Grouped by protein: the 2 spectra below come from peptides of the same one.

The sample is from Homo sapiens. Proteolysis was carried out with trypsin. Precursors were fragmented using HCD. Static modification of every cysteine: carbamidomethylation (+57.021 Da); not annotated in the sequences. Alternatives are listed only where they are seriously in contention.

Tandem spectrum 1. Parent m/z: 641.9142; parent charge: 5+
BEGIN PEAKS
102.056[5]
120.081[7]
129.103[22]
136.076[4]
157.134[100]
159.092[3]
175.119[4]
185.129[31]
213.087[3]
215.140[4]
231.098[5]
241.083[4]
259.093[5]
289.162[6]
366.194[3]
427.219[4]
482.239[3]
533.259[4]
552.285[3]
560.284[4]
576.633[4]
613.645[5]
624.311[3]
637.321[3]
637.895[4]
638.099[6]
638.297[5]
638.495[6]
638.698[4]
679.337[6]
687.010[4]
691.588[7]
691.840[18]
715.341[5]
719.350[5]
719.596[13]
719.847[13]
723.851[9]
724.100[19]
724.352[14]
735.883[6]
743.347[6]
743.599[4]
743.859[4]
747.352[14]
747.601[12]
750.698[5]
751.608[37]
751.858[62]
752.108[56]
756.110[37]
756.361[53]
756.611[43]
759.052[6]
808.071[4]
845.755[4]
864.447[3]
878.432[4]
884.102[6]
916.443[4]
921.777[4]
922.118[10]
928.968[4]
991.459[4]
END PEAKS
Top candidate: AIEENNNFSKMAEEKLTHKMEANKENR
Posterior probability: 99%
Could also be: none
Ion assignments:
102.06 → imm E
120.08 → imm F
157.13 → a2
175.12 → y1
185.13 → b2
289.16 → y2
366.19 → y6^2
560.28 → y9^2
576.63 → y14^3
679.34 → y11^2
687.01 → y17^3
735.88 → y12^2
845.76 → y21^3
864.45 → y14^2
921.78 → y23^3
922.12 → y23^3 iso1
928.97 → y15^2
991.46 → y8

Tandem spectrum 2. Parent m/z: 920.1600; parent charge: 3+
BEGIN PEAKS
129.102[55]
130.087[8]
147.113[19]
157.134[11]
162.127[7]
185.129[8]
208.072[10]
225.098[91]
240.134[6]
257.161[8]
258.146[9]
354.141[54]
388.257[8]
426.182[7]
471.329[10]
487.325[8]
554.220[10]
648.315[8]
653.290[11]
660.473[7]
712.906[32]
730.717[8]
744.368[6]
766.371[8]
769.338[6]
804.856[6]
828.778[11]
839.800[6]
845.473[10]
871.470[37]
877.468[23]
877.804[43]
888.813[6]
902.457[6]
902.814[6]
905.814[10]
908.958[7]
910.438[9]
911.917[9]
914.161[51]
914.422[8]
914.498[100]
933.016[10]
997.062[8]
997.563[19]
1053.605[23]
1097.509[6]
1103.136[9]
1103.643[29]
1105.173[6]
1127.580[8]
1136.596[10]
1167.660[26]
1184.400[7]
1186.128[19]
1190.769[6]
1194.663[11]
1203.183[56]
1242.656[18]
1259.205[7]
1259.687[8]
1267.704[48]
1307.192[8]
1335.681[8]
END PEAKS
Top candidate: SHEAEVLKQLAEKREHEKEVLQK
Posterior probability: 90%
Could also be: none
Ion assignments:
129.10 → y1-18
130.09 → y1-17
147.11 → y1
157.13 → internal LA-28
185.13 → internal LA
225.10 → b2
257.16 → y2-18
258.15 → y2-17
354.14 → b3
388.26 → y3
487.33 → y4
554.22 → b5
653.29 → b6
766.37 → b7
845.47 → y21^3
914.16 → precursor-18^3
914.50 → precursor-17^3
933.02 → y15^2
997.06 → y16^2
997.56 → y16^2 iso1
1053.61 → y17^2
1103.14 → y18^2
1127.58 → b19-18^2
1136.60 → b19^2
1167.66 → y19^2
1186.13 → b20^2
1194.66 → y20-17^2
1203.18 → y20^2
1242.66 → b21^2
1267.70 → y21^2
1335.68 → b12

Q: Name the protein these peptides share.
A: Stathmin (STMN1, P16949).

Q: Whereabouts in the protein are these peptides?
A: SHEAEVLKQLAEKREHEKEVLQK (63-85), AIEENNNFSKMAEEKLTHKMEANKENR (86-112).

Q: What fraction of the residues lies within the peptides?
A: The peptides include 50 of the 149 residues of the protein (34%).